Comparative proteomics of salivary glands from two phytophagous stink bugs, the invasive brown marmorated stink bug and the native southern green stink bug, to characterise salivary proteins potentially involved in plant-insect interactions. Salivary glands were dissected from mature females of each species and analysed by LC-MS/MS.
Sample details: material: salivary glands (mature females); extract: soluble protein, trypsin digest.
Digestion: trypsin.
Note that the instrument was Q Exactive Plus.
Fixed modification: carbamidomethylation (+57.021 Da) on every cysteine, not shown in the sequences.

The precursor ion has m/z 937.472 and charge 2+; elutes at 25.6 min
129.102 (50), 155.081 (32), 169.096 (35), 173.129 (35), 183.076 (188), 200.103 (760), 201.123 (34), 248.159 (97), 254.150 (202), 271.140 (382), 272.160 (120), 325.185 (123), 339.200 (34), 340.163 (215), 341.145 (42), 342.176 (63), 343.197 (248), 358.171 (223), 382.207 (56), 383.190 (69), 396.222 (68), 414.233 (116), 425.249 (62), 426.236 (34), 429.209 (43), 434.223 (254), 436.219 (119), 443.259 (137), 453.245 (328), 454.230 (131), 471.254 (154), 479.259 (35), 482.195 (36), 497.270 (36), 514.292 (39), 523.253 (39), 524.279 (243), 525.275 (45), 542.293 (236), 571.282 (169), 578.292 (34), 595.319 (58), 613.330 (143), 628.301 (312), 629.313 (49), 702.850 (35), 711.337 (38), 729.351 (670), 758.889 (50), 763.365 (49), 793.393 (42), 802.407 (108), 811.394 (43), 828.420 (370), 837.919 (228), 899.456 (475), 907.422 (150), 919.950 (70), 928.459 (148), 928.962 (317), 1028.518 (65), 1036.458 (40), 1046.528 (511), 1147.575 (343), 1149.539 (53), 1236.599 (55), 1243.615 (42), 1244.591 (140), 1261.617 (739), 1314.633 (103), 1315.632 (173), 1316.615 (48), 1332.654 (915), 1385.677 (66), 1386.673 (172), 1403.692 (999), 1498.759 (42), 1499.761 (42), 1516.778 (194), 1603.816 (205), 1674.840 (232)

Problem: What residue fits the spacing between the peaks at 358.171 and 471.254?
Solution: The spacing of 113.083 matches leucine or isoleucine (L/I), whose residue mass is 113.084.

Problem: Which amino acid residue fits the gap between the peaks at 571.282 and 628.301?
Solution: Taking the difference yields 57.019, in agreement with glycine (G), residue mass 57.021.

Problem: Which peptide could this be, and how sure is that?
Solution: AQASLAANTFAVTGHGETK
Posterior probability: 0.99
Lower-ranked matches: -

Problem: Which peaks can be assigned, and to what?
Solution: 129.102 [y1-H2O]; 173.129 [internal-SL-CO]; 183.076 [b2-NH3]; 200.103 [b2]; 201.123 [internal-SL]; 248.159 [y2]; 254.150 [internal-ASL-H2O]; 271.140 [b3]; 272.160 [internal-ASL]; 340.163 [b4-H2O]; 341.145 [b4-NH3]; 343.197 [internal-ASLA]; 358.171 [b4]; 434.223 [y4]; 443.259 [a5]; 453.245 [b5-H2O]; 454.230 [b5-NH3]; 471.254 [b5]; 524.279 [b6-H2O]; 542.293 [b6]; 571.282 [y5]; 595.319 [b7-H2O]; 613.330 [b7]; 628.301 [y6]; 711.337 [y7-H2O]; 729.351 [y7]; 758.889 [y15(2+)]; 793.393 [y16-H2O(2+)]; 802.407 [y16(2+)]; 811.394 [b9-NH3]; 828.420 [b9]; 837.919 [y17(2+)]; 899.456 [y9]; 928.459 [prec-H2O(2+)]; 928.962 [prec-NH3(2+)]; 1028.518 [b11-H2O]; 1046.528 [b11]; 1147.575 [y11]; 1243.615 [y12-H2O]; 1244.591 [y12-NH3]; 1261.617 [y12]; 1314.633 [y13-H2O]; 1315.632 [y13-NH3]; 1332.654 [y13]; 1385.677 [y14-H2O]; 1386.673 [y14-NH3]; 1403.692 [y14]; 1498.759 [y15-H2O]; 1499.761 [y15-NH3]; 1516.778 [y15]; 1603.816 [y16]; 1674.840 [y17]

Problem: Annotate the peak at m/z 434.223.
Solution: The signal at m/z 434.223 corresponds to y4, namely the last 4 residues (GETK), charge 1+.

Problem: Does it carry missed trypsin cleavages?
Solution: There are none.